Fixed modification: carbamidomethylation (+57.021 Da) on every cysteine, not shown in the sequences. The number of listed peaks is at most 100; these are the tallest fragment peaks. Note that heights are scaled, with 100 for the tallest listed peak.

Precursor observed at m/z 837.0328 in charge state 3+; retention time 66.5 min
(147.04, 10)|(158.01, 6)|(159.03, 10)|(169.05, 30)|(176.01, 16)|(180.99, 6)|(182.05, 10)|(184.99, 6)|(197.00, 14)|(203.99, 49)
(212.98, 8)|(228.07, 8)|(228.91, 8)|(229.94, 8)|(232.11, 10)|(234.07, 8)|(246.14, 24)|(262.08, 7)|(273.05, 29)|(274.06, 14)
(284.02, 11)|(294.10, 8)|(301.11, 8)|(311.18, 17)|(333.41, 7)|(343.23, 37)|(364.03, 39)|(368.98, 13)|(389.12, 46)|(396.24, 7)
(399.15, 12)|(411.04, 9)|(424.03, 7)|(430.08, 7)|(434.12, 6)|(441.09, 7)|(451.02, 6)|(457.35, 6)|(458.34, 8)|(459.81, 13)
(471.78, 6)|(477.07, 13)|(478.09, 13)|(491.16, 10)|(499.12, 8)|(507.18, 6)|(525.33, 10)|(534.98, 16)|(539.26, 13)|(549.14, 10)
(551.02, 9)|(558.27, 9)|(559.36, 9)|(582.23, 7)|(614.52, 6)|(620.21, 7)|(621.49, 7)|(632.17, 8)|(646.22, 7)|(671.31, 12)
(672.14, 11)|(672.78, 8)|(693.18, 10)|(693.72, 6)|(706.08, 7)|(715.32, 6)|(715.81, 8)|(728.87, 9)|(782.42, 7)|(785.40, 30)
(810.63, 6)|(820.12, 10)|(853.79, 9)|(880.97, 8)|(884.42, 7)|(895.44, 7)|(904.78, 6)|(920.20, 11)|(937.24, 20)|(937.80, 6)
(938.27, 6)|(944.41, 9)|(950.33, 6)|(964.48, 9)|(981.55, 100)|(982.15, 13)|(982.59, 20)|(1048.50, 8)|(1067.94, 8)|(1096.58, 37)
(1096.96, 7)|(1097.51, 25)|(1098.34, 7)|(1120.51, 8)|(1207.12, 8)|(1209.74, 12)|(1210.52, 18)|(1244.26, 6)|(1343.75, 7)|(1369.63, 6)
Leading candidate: (+43.01)-CCLDTCGTECLDPVNITNPVK - highly likely
Modified residues: carbamylation on the N-terminus | Chemical formula: C100H165N29O38S4 | Monoisotopic mass: 2508.0753 Da | Precursor mass error: +0.5 ppm | Explained intensity: 36% | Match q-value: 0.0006
Ions assigned: 147.04 is y1 | 176.01 is a1 | 203.99 is b1 | 228.07 is y2-H2O | 246.14 is y2 | 343.23 is y3 | 364.03 is b2 | 457.35 is y4 | 477.07 is b3 | 549.14 is y10^2 | 558.27 is y5 | 671.31 is y6 | 693.18 is b5 | 785.40 is y7 | 853.79 is b14-H2O^2 | 884.42 is y8 | 964.48 is y9-NH3 | 981.55 is y9 | 1096.58 is y10 | 1209.74 is y11 | 1369.63 is y12

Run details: Protease for the digest: trypsin. Fragment ions were generated by HCD. Fragment m/z values are accurate only to about 0.5.